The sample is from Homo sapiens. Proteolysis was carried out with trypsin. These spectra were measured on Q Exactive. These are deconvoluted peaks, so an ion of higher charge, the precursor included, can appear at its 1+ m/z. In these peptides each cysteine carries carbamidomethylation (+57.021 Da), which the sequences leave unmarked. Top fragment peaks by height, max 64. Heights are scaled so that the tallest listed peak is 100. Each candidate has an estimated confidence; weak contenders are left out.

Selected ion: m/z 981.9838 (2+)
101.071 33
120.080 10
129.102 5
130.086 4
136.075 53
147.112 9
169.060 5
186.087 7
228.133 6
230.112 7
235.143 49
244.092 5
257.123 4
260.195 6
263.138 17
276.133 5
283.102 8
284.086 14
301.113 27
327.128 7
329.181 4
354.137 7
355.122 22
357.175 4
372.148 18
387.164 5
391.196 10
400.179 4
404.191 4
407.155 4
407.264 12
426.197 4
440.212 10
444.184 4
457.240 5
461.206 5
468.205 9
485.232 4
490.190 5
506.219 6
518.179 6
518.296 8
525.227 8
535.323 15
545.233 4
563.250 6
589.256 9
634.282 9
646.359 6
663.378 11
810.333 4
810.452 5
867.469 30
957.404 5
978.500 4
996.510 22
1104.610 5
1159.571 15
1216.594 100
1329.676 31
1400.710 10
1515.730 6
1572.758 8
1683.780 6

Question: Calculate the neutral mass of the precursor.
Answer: Evaluating 2 × (m/z − 1.00728) gives 1961.953 Da.

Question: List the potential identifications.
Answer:
1. YVQGDAIGYEGFQQFLK	confident, 99%

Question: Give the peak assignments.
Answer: 147.112 -> y1, 260.195 -> y2, 407.264 -> y3, 535.323 -> y4, 663.378 -> y5, 810.452 -> y6, 867.469 -> y7, 996.510 -> y8, 1159.571 -> y9, 1216.594 -> y10, 1329.676 -> y11, 1400.710 -> y12, 1515.730 -> y13, 1572.758 -> y14, 263.138 -> b2, 391.196 -> b3, 563.250 -> b5, 634.282 -> b6, 129.102 -> y1-H2O, 130.086 -> y1-NH3, 518.296 -> y4-NH3, 646.359 -> y5-NH3, 978.500 -> y8-H2O, 1683.780 -> y15-NH3, 545.233 -> b5-H2O, 235.143 -> a2, 186.087 -> internal QG, 228.133 -> internal VQ, 244.092 -> internal GDA, 257.123 -> internal QQ, 276.133 -> internal FQ, 301.113 -> internal QGD, 357.175 -> internal GDAI, 372.148 -> internal QGDA, 400.179 -> internal VQGD, 404.191 -> internal FQQ, 407.155 -> internal GYEG, 101.071 -> imm(Q), 120.080 -> imm(F), 136.075 -> imm(Y)

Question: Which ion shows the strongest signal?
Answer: Ion y10 is the peak at m/z 1216.594: the last 10 residues (GYEGFQQFLK), charge 1+.